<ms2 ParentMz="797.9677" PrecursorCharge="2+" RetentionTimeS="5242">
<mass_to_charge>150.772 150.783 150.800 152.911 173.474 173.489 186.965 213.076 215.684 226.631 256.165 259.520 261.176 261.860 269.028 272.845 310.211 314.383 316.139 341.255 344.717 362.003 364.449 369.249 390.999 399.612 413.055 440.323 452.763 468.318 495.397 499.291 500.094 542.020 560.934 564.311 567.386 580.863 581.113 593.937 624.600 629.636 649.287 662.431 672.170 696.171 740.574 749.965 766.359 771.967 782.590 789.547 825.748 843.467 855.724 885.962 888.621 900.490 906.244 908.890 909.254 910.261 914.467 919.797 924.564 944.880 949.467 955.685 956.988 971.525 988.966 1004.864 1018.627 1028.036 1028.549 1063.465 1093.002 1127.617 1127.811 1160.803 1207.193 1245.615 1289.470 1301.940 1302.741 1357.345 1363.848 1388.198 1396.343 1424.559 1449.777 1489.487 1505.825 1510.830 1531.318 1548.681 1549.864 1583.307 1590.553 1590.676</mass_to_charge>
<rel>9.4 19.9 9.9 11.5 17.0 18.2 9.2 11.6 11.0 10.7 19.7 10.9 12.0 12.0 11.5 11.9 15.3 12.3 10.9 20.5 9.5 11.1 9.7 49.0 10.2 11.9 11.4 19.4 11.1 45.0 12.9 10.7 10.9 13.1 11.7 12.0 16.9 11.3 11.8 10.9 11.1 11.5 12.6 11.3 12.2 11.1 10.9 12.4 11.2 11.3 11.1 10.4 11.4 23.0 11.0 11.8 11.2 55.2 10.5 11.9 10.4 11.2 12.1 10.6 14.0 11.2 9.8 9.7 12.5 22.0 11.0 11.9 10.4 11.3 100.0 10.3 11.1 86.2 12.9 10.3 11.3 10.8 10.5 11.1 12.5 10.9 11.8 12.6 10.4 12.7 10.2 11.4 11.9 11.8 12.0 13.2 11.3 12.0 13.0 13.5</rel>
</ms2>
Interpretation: VGVLVVGAGPTGLGAATR [fairly high]
Modifications: none | Monoisotopic mass: 1593.9202 Da | Precursor mass error: +0.4 ppm | Matched intensity: 31% | Bonds covered: 7 of 17 | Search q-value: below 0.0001 | Protein: Adrenodoxin reductase (EZY10, A2PZC1) | Neutral mass: 1593.921 Da | Order not shown by the fragments: V1-V3, P10-R18
Marked peaks: 843.467 y9 | 900.490 y10 | 971.525 y11 | 1028.549 y12 | 1127.617 y13 | 564.311 y13^2+ | 256.165 b3 | 369.249 b4 | 468.318 b5 | 567.386 b6 | 341.255 a4 | 440.323 a5

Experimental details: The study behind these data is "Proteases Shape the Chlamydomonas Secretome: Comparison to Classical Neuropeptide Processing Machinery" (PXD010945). The sample material stems from Chlamydomonas reinhardtii. Conditions of this sample: material: soluble secretome of mating gametes; extract: SDS-PAGE gel slice, tryptic digest. Proteins were digested with trypsin. Which instrument? Orbitrap Fusion.